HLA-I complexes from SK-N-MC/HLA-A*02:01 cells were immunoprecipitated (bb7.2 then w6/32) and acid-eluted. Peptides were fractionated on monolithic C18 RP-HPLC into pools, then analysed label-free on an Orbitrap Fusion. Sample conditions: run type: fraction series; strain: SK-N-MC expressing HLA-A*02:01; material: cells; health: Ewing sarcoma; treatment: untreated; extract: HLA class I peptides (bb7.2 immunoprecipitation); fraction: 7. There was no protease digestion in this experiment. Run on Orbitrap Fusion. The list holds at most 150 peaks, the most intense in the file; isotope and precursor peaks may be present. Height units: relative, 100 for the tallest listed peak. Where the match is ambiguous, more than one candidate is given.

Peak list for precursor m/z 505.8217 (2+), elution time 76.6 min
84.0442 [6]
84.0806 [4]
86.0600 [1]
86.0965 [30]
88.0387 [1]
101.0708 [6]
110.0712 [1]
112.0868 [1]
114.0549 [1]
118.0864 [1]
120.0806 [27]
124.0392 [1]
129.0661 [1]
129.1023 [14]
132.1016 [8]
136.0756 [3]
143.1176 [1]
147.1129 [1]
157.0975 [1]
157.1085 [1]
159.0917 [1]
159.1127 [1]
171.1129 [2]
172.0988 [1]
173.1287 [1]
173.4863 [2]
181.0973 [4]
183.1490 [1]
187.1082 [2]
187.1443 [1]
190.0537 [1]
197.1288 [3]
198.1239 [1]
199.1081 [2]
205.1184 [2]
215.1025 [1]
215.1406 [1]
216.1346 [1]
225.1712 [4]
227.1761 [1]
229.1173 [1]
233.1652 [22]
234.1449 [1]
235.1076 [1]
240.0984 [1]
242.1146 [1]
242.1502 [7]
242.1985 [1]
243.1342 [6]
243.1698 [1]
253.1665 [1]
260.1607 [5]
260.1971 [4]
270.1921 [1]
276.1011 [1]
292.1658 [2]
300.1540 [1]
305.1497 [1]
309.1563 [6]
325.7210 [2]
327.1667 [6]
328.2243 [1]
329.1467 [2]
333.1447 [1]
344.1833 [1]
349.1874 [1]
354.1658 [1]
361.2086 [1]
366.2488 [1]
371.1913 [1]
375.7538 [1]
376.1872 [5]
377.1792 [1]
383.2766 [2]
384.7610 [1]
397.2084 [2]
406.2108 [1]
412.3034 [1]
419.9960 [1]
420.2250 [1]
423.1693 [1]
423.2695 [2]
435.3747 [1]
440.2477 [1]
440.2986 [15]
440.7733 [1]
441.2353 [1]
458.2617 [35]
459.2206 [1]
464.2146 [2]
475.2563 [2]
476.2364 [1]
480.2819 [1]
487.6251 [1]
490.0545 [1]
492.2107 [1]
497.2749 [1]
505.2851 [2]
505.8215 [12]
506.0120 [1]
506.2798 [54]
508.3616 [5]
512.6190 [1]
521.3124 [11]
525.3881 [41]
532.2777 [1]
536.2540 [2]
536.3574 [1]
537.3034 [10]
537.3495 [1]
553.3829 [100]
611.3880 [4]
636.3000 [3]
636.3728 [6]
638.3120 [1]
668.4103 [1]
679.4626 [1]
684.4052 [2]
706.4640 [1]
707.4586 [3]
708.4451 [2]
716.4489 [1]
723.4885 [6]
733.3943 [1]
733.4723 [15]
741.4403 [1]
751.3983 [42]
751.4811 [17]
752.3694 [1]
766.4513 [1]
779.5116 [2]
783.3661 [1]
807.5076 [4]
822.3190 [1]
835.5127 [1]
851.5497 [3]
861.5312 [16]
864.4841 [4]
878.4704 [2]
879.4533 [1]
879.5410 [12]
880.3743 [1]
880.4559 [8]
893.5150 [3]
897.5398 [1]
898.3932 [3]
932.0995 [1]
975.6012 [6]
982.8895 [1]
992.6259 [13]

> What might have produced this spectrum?
RILGIPTQL
Est. probability: 0.99

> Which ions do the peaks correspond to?
84.0442 = Q-NH3 immonium | 86.0965 = L/I immonium | 101.0708 = Q immonium | 112.0868 = R-NH3 immonium | 132.1016 = y1 | 143.1176 = internal-LG-CO | 171.1129 = internal-LG | 181.0973 = internal-PT-H2O | 199.1081 = internal-PT | 227.1761 = internal-IL | 242.1502 = y2-H2O | 242.1985 = a2 | 243.1342 = y2-NH3 | 253.1665 = b2-NH3 | 260.1607 = y2 | 270.1921 = b2 | 309.1563 = internal-PTQ-H2O | 325.7210 = b6++ | 327.1667 = internal-PTQ | 344.1833 = y3-NH3 | 361.2086 = y3 | 366.2488 = b3-NH3 | 383.2766 = b3 | 412.3034 = a4 | 423.2695 = b4-NH3 | 440.2477 = y4-H2O | 440.2986 = b4 | 441.2353 = y4-NH3 | 458.2617 = y4 | 505.8215 = precursor++ | 525.3881 = a5 | 536.3574 = b5-NH3 | 553.3829 = b5 | 723.4885 = a7 | 733.4723 = b7-H2O | 751.4811 = b7 | 851.5497 = a8 | 861.5312 = b8-H2O | 879.5410 = b8

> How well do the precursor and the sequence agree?
Error in ppm: +0.4 (calculated m/z 505.8215).

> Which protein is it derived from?
Pre-mRNA-processing factor 39 (PRPF39, Q86UA1), residues 231 to 239.

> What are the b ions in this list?
b2, b3, b4, b5, b6, b7 and b8.